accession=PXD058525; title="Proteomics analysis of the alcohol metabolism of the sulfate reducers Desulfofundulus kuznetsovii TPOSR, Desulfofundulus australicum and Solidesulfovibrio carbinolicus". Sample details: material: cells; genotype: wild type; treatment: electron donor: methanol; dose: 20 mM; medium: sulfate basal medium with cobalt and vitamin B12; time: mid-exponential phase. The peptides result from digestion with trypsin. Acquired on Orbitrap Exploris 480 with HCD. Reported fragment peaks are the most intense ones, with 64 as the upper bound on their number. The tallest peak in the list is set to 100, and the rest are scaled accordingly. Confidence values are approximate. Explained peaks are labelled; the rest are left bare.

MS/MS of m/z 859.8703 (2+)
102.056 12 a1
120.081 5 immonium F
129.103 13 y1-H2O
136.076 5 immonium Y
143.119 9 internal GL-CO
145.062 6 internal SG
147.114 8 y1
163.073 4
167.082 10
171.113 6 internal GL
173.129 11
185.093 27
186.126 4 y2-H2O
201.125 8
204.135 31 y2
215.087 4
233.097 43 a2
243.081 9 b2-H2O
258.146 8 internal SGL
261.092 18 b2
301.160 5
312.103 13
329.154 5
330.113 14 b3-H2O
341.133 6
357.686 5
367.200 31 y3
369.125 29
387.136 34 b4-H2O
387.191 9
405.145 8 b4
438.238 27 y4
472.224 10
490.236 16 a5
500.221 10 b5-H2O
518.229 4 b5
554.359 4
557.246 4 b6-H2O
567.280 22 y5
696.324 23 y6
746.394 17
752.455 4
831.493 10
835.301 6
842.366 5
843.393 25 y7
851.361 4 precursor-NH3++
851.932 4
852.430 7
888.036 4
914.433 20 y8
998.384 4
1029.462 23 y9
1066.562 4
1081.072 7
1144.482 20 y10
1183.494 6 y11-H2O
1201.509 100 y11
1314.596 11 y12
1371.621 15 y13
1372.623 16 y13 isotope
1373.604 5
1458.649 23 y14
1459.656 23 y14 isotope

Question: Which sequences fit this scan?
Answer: EMSGLGDDAFEEAYGK
How sure: 99%